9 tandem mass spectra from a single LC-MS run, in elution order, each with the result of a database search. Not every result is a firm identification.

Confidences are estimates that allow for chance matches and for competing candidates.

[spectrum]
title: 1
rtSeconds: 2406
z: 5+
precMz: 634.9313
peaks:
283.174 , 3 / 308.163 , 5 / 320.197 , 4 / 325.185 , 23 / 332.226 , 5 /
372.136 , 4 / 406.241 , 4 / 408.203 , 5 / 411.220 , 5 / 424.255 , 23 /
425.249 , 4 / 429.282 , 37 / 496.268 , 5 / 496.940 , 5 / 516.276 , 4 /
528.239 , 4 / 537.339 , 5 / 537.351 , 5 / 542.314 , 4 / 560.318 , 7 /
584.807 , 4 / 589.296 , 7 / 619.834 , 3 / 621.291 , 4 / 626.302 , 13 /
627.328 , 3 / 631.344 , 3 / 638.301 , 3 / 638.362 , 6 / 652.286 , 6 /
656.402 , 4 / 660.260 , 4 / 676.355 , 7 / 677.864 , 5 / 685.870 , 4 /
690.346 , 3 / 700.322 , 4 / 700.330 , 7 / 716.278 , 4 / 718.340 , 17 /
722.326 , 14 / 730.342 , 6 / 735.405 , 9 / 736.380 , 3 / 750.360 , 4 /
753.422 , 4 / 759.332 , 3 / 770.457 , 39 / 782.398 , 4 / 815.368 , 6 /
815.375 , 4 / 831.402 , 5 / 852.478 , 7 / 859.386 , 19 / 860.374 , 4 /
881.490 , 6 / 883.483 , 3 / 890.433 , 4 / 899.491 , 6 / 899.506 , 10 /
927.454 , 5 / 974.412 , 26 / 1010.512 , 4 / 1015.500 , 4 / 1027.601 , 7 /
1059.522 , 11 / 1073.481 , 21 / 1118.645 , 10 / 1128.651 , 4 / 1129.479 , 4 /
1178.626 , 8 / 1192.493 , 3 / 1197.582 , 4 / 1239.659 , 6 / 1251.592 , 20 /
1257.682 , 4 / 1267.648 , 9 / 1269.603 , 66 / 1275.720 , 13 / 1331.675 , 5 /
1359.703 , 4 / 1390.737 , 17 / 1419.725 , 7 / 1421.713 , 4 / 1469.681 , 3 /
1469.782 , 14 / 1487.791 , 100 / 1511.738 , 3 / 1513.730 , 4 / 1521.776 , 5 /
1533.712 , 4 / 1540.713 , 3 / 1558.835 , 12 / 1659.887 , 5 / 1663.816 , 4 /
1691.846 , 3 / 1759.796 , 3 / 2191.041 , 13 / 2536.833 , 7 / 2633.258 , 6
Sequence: NPLVISEVKPGC(cam)GC(cam)TAPDFTKEPIMPGKK, confident
Stretches of unproven order: N1-L3, S6-E7, P10-C12, P23-I24, G27-K29
Assigned peaks:
332.23	y3
429.28	y4
560.32	y5
770.46	y7
899.51	y8
1027.60	y9
1128.65	y10
1275.72	y11
638.36	y11 2+
1390.74	y12
1487.79	y13
1558.84	y14
1659.89	y15
626.30	y17 3+
2191.04	y20
325.19	b3
424.26	b4
537.34	b5
753.42	b7
852.48	b8
676.36	b13 2+
1511.74	b14
881.49	y8-H2O
1257.68	y11-H2O
1469.78	y13-H2O
308.16	b3-NH3
406.24	b4-H2O
735.41	b7-H2O
736.38	b7-NH3
283.17	KPG internal
372.14	PGC(cam)G internal
589.30	PDFTK internal
718.34	PDFTKE internal

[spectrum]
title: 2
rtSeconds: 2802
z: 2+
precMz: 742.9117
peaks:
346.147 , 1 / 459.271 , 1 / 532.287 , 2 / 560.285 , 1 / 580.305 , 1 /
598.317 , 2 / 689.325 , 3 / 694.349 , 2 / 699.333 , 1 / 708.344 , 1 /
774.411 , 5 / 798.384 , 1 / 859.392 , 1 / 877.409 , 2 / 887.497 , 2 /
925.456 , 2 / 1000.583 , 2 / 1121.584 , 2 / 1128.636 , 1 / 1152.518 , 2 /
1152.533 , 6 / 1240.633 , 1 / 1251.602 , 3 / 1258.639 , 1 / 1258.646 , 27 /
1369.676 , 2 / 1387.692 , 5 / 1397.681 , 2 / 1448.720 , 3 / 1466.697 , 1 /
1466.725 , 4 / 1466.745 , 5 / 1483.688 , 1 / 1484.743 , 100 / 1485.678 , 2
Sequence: ENIQLISIDGGGLR, probable
Stretches of unproven order: E1-I3, S7-D9, G10-R14
Assigned peaks:
459.27	y5
774.41	y8
887.50	y9
1000.58	y10
1128.64	y11
598.32	b5
580.31	b5-H2O

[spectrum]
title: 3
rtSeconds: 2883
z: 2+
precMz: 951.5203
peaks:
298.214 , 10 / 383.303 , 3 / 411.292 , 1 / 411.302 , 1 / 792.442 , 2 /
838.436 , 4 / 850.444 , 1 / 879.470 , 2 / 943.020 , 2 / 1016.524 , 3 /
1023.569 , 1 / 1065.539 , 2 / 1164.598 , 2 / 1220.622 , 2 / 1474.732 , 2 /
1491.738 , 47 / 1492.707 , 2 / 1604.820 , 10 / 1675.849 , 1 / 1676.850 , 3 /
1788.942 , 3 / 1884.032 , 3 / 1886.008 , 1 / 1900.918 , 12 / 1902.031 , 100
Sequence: IIALPSSGFHSNGFSLVR, probable
Stretches of unproven order: P5-S7, G8-F9, N12-R18
Assigned peaks:
792.44	y7
879.47	y8
1016.52	y9
1220.62	y11
1491.74	y14
1604.82	y15
1675.85	y16
838.44	y16 2+
1788.94	y17
298.21	b3
411.29	b4
1023.57	b10
1474.73	y14-NH3
383.30	a4
943.02	precursor-NH3 2+
1902.03	precursor

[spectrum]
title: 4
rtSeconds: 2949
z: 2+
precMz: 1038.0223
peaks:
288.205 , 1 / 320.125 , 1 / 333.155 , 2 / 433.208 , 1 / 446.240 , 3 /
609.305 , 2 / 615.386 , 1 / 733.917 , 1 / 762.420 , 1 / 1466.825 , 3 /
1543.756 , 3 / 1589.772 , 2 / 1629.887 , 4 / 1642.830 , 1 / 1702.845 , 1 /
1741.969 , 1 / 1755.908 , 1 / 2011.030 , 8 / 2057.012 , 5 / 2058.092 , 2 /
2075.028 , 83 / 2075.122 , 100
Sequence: GFDIVSGGTDNHLM(ox)LVDLR, probable
Stretches of unproven order: G1-D3, S6-L13, L15-D17, L18-R19
Assigned peaks:
288.21	y2
615.39	y5
762.42	y6
1543.76	y14
1642.83	y15
1755.91	y16
320.13	b3
433.21	b4
2075.03	precursor
Likely co-fragmented peptide: NFAIYPNPSKDEVNILLK (2+, m/z 1038.07): b3 333.16, b4 446.24, b5 609.31, y13 1466.83, b14 1589.77, y14 1629.89, b15 1702.85

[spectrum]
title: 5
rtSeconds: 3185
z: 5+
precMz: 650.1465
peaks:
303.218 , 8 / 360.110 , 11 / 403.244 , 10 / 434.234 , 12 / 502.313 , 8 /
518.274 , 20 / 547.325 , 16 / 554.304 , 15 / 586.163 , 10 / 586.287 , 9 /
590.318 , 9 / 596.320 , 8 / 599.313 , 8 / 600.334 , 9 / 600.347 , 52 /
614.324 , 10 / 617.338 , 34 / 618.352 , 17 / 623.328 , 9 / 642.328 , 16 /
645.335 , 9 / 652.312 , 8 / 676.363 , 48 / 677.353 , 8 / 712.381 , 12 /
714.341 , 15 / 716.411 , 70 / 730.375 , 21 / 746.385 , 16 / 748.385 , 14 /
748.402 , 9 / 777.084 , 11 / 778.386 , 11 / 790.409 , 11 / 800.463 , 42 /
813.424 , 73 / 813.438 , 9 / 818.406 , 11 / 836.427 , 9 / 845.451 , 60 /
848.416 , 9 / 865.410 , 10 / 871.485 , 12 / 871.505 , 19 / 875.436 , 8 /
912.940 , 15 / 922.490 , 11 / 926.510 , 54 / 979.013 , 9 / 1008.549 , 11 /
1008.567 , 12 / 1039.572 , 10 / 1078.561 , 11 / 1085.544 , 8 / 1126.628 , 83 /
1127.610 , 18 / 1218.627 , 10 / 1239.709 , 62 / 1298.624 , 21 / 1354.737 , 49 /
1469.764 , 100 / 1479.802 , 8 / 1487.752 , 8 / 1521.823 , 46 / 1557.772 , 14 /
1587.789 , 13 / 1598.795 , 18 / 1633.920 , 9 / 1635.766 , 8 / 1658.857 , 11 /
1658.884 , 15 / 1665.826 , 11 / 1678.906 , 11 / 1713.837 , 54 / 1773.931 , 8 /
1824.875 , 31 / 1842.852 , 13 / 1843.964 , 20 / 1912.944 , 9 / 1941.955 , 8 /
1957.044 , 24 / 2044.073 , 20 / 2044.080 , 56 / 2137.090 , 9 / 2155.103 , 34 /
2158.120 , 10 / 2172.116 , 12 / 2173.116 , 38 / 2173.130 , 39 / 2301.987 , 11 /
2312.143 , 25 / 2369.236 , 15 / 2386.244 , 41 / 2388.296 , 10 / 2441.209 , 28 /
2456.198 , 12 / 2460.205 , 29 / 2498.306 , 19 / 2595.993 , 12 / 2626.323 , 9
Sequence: VFTLAESLGGVESLANHPALMTHASIPAEKR, probable
Stretches of unproven order: V1-S7, G10-V11, A15-N16, P18-T22, S25-I26, P27-E29, K30-R31
Assigned peaks:
303.22	y2
600.35	y5
800.46	y7
871.51	y8
1008.57	y9
1521.82	y14
1658.88	y15
1843.96	y17
922.49	y17 2+
1957.04	y18
979.01	y18 2+
2044.07	y19
2173.12	y20
777.08	y22 3+
2386.24	y23
748.39	b7
2155.10	y20-H2O
1078.56	y20-NH3 2+
1127.61	y21-H2O 2+
2312.14	y22-NH3
2369.24	y23-NH3
730.38	b7-H2O

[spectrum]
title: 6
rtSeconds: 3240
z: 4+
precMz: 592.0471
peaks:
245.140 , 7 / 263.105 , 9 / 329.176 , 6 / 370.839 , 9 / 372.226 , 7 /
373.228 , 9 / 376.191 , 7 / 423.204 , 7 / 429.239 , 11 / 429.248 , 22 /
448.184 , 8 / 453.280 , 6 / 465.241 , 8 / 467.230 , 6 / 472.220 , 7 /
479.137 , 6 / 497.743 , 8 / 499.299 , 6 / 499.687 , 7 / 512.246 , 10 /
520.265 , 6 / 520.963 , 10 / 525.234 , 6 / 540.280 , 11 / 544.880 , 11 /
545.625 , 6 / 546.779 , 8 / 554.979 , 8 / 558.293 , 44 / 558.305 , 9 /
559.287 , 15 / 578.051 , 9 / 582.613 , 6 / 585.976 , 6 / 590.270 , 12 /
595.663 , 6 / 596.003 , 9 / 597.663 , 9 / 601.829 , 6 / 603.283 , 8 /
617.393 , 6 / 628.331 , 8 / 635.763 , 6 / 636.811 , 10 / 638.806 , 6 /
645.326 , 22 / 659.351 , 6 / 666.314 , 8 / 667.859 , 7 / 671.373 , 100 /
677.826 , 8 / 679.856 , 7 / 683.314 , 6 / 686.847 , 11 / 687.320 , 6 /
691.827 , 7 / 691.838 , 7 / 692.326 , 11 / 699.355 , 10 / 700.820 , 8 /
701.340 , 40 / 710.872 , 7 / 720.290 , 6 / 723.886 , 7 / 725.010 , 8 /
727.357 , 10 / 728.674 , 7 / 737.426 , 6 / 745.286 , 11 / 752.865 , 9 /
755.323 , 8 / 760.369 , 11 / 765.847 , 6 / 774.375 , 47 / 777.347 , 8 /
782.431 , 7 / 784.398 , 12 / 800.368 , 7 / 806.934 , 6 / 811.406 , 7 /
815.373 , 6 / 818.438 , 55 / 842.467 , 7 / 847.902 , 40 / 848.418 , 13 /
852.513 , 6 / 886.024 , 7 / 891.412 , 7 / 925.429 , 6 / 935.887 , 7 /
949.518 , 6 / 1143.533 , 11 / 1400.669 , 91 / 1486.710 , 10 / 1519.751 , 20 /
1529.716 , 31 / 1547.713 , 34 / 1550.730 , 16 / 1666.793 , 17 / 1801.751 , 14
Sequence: EKAGLFDVSHMGQFFIEGPGAK, probable
Stretches of unproven order: E1-A3, G4-G12, P19-K22
Assigned peaks:
372.23	y4
429.25	y5
558.29	y6
671.37	y7
818.44	y8
329.18	b3
636.81	b12 2+
1400.67	b13
1547.71	b14
774.38	b14 2+
847.90	b15 2+
540.28	y6-H2O
701.34	y13-NH3 2+
925.43	y17-NH3 2+
465.24	b9-H2O 2+
691.83	b13-H2O 2+
692.33	b13-NH3 2+
1529.72	b14-H2O
765.85	b14-NH3 2+
1519.75	a14
263.11	FD internal
376.19	LFD internal
423.20	QFF internal

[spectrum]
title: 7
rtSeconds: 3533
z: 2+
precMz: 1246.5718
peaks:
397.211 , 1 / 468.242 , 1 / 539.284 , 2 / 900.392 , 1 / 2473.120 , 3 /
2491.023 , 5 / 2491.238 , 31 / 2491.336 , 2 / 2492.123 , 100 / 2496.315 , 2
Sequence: (pyro)-QAITAAGSGC(cam)MAAMDAEKYLAELH, possible
Assigned peaks:
397.21	b4
468.24	b5
539.28	b6
900.39	b10
2492.12	precursor

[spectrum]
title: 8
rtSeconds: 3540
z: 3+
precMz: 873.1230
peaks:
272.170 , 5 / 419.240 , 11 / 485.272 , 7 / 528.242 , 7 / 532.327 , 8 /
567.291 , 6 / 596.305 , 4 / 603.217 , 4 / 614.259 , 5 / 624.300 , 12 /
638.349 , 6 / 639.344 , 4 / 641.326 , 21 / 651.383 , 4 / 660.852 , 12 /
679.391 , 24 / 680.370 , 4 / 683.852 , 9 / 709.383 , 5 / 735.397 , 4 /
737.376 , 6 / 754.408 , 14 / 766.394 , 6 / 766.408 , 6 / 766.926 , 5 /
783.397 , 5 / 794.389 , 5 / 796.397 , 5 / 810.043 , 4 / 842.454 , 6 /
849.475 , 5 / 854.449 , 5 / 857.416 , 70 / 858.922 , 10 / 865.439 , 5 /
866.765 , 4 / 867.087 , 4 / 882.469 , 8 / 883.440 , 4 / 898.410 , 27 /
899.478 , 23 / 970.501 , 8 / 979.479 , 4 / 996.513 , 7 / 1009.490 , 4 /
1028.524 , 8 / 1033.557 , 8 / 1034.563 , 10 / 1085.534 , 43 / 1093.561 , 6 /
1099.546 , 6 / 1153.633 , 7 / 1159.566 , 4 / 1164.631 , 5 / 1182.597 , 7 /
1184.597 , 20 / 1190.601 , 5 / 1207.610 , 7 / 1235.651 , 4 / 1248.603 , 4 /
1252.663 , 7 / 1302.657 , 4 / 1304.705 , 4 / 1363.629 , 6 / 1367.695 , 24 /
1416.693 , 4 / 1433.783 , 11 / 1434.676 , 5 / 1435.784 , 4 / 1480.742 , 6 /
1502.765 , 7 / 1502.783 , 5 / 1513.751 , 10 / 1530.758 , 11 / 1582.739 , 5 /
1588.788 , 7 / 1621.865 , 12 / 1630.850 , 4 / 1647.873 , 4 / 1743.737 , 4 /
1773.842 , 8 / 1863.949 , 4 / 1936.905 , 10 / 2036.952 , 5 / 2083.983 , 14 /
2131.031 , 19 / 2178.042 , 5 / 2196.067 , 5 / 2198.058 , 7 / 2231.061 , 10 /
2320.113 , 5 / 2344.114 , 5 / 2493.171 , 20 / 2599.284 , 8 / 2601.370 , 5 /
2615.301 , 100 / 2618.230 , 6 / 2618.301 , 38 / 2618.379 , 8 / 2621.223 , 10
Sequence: NLNDALIQNPNLLVDIPC(cam)NELPK, confident
Stretches of unproven order: N1-A5, P17-K23
Assigned peaks:
857.42	y7
970.50	y8
1085.53	y9
1184.60	y10
1621.87	y14
1863.95	y16
528.24	b5
641.33	b6
754.41	b7
882.47	b8
996.51	b9
1093.56	b10
1207.61	b11
1433.78	b13
1647.87	b15
624.30	b6-NH3
737.38	b7-NH3
865.44	b8-NH3
979.48	b9-NH3
1630.85	b15-NH3
614.26	PC(cam)NEL internal
Likely co-fragmented peptide: IKENPGPLGQFADYGEGYFIFPR (3+, m/z 872.44): y2 272.17, y3 419.24, b4 485.27, y4 532.33, b6 639.34, y5 679.39, y6 842.45, y7 899.48, y8 1028.52, b10 1034.56, y10 1248.60, b12 1252.66, y11 1363.63, b13 1367.70, y12 1434.68, b14 1530.76, b17 1773.84, b18 1936.91, b19 2083.98, y19 2131.03

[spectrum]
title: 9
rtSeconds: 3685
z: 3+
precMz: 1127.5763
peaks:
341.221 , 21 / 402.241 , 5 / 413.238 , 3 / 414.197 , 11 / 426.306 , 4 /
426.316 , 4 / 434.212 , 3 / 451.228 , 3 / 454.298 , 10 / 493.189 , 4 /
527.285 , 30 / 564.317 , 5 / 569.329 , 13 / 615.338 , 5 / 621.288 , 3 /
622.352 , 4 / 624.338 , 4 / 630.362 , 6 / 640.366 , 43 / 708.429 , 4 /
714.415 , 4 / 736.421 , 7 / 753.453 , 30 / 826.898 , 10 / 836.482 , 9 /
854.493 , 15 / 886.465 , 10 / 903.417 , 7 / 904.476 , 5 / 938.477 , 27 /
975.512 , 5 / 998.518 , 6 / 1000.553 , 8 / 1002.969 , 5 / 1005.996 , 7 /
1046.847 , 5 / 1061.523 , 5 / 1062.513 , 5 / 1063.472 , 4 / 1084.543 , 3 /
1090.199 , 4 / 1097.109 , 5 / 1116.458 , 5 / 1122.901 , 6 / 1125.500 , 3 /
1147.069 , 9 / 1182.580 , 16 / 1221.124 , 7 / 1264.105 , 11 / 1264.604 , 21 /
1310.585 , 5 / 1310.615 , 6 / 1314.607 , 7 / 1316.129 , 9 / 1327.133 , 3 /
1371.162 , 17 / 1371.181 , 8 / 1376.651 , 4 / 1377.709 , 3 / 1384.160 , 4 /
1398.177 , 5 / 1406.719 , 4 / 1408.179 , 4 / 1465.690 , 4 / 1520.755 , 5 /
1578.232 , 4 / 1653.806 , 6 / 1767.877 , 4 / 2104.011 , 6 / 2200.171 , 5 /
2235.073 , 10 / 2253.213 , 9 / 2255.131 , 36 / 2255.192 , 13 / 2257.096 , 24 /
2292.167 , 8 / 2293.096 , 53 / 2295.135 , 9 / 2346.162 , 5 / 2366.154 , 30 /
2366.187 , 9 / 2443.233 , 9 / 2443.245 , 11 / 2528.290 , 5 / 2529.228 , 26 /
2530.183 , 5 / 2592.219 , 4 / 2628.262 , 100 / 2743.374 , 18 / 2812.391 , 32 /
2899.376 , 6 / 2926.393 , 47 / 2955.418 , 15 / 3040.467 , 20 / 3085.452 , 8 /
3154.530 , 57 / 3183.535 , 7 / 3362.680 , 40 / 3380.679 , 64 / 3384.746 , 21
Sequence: IINLDALTYAGNLENLKDVENEPNYIFER, confident
Stretches of unproven order: G11-N12, L13-L16, K17-V19, N21-E22, P23-Y25, F27-R29
Assigned peaks:
451.23	y3
564.32	y4
938.48	y7
1310.62	y10
826.90	y13 2+
1061.52	y17 2+
2293.10	y19
1147.07	y19 2+
1182.58	y20 2+
1264.11	y21 2+
2628.26	y22
1314.61	y22 2+
1371.18	y23 2+
2812.39	y24
1406.72	y24 2+
3040.47	y26
1520.76	y26 2+
3154.53	y27
341.22	b3
454.30	b4
569.33	b5
640.37	b6
753.45	b7
854.49	b8
2200.17	b20
2443.23	b22
2104.01	y17-H2O
2346.16	y20-H2O
1398.18	y24-NH3 2+
622.35	b6-H2O
736.42	b7-NH3
836.48	b8-H2O
1000.55	b9-NH3
426.31	a4
413.24	LDAL internal
414.20	NLDA internal
1264.60	y21 2+ isotope

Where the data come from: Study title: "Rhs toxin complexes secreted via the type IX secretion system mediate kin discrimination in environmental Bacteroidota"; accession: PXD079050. Species sampled: Chryseobacterium nematophagum. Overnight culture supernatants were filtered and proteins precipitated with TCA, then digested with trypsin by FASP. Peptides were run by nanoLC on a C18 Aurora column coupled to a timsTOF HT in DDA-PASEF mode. Sample details: material: culture supernatant (secreted proteins); time: overnight culture; extract: TCA precipitation. Peptides were generated by digestion with trypsin. Analysis was carried out on timsTOF HT.